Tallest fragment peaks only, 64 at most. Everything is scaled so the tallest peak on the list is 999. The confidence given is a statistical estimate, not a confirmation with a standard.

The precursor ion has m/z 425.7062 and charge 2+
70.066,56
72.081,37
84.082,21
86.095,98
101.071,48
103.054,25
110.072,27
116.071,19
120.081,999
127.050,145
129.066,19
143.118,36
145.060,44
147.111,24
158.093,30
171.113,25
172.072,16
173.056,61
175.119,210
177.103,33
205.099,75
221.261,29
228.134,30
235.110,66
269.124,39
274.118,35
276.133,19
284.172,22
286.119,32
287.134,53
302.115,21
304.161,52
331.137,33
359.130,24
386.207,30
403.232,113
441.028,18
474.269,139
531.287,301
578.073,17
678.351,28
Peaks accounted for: y1 +R 175.119, y2 +E 304.161, y3 +V 403.232, y4 +A 474.269, y5 +G 531.287, y6 +F 678.351, b2 +GD 173.056, y1-NH3 158.093, y2-NH3 287.134, y3-NH3 386.207, b3-H2O 302.115, b4-H2O 359.130, a2 145.060, GA-CO internal 101.071, GA internal 129.066, AV-CO internal 143.118, AV internal 171.113, GAV internal 228.134, FGA internal 276.133, imm V 72.081, imm F 120.081
Top candidate: GDFGAVER
Conf.: 99%
Modified residues: none
Formula: C36H55N11O13
Calculated mass: 849.3981 Da
Mass error: -0.3 ppm
Matched intensity: 74%
Cleavages seen: 6 of 7
Protein match: PTS system, mannose-specific IIC component (manM, A0A0H2ZNJ8)
Location: 133-140
Neutral mass: 849.398 Da
Stretches of unproven order: G1-D2

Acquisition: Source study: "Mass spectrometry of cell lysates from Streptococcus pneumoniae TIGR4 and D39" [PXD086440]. Organisms in this study: Streptococcus pneumoniae TIGR4 and Streptococcus pneumoniae D39. Experimental condition: strain: D39; genotype: wild type; material: cell lysate; extract: size-exclusion fractions 4-5, >10 kDa, SDS-PAGE band. The protein sample was treated with trypsin for digestion. Measured on Q Exactive HF.